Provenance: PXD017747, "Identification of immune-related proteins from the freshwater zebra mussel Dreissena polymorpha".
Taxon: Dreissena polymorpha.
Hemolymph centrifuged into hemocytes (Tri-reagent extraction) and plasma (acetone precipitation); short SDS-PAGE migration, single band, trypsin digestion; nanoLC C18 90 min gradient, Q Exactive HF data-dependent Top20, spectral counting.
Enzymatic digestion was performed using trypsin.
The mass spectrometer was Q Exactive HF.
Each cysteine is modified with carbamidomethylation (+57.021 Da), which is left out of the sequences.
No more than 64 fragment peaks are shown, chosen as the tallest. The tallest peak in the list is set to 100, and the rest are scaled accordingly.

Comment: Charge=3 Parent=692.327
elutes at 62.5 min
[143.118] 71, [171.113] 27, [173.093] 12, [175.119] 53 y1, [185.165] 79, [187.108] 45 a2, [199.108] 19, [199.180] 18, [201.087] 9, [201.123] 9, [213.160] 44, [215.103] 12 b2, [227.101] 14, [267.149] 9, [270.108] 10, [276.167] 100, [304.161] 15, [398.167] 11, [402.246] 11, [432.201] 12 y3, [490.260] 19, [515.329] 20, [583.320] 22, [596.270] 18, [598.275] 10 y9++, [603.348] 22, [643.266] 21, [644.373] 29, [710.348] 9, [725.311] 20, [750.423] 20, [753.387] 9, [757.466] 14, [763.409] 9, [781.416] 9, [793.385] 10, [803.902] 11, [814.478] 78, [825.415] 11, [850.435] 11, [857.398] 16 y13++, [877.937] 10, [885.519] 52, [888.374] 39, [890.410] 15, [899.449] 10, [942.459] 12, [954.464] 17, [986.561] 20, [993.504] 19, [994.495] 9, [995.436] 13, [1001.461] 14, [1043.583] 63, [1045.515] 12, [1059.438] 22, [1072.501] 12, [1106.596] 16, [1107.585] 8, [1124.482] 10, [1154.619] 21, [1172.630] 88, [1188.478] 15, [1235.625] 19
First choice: DVFTM(+15.99)VK(+43.01)SRDEYLPCR (very low)